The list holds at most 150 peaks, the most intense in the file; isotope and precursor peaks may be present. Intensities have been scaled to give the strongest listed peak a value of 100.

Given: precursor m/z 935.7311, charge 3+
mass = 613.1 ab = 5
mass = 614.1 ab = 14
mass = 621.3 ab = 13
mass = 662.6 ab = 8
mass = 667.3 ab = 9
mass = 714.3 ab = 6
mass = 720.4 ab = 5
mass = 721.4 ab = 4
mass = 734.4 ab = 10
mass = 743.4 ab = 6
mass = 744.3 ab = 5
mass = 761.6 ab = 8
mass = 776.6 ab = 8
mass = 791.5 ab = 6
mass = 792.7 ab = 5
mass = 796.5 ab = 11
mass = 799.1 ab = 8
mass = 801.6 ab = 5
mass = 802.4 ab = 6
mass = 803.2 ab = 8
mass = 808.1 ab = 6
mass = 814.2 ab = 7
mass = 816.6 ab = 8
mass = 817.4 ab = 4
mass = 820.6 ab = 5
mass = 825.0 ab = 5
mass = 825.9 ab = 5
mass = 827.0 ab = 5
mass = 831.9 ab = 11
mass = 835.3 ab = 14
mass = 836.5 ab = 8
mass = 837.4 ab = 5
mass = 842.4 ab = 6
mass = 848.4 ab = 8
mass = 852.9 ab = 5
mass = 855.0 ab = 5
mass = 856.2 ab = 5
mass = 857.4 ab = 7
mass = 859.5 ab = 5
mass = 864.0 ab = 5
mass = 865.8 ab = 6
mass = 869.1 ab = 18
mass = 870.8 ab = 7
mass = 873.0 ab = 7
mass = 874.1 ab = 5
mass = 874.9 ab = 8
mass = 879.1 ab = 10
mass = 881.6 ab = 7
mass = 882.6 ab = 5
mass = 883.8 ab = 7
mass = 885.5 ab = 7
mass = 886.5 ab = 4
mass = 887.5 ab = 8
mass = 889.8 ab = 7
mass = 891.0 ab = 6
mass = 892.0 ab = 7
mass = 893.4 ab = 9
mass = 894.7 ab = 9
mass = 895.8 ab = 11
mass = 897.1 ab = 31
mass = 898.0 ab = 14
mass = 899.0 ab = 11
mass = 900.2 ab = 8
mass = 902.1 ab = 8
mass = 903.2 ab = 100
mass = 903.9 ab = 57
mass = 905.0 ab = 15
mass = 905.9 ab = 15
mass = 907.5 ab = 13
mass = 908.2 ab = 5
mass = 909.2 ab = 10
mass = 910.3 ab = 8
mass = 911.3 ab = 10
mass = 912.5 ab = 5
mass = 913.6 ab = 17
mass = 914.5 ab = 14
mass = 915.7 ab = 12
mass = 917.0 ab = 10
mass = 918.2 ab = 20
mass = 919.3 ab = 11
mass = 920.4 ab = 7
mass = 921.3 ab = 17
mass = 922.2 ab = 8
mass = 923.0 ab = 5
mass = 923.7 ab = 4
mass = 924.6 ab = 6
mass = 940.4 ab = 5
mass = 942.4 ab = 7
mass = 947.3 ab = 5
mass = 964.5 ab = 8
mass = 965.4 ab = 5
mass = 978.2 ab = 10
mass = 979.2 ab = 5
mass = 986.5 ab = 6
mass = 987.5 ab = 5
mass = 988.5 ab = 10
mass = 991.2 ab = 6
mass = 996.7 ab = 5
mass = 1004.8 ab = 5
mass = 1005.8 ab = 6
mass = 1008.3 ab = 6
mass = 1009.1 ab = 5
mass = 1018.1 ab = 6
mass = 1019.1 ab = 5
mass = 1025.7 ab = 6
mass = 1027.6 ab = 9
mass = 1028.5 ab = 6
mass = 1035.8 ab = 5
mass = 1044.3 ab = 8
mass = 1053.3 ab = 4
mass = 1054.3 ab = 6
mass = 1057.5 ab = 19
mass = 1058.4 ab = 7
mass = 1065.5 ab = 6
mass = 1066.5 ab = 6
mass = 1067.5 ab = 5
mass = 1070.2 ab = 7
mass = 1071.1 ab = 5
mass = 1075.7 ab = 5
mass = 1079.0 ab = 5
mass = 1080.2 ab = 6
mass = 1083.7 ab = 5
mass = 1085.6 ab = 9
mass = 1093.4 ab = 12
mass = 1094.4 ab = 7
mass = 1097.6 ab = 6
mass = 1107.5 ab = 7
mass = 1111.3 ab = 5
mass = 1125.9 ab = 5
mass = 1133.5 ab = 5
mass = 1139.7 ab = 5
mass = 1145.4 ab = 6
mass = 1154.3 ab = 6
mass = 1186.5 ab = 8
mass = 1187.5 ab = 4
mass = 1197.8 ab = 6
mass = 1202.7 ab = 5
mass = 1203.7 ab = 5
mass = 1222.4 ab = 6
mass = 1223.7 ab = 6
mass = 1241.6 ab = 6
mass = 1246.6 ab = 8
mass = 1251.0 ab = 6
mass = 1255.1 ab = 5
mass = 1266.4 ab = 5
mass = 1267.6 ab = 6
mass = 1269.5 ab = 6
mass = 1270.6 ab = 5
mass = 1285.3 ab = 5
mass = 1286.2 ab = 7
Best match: SLLSHEFQDET(+79.97)DTEEETLYSSKH
Certainty: 0.70
Alternative assignments: SLLSHEFQDETDT(+79.97)EEETLYSSKH [0.25]
Localization is not certain.
Protein match: Carboxypeptidase D (Cpd, O89001); Residues: 1355-1377; Organism: Mus musculus
Assignments (first sequence):
621.3 y5+
734.4 y6+
835.3 y7+
964.5 y8+
662.6 y11++
1246.6 y20++
667.3 b6+
942.4 b8+
1057.5 b9+
1186.5 b10+
921.3 b15++
1085.6 y18-H3PO4++
1093.4 y9+ or b18++
903.2 precursor-H3PO4+++
836.5 y7+ 13C
965.4 y8+ 13C
1058.4 b9+ 13C
1187.5 b10+ 13C

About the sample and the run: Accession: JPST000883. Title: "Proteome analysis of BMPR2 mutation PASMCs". The sample was obtained from Mus musculus. Experimental condition: material: pulmonary artery smooth muscle cells; genotype: BMPR2 mutant, PERK conditional knockout; treatment: hypoxia. The peptides come from proteins digested with trypsin. The experiment used Orbitrap Fusion ETD as its mass spectrometer. Low-resolution MS/MS; allow 0.5 m/z on fragment masses.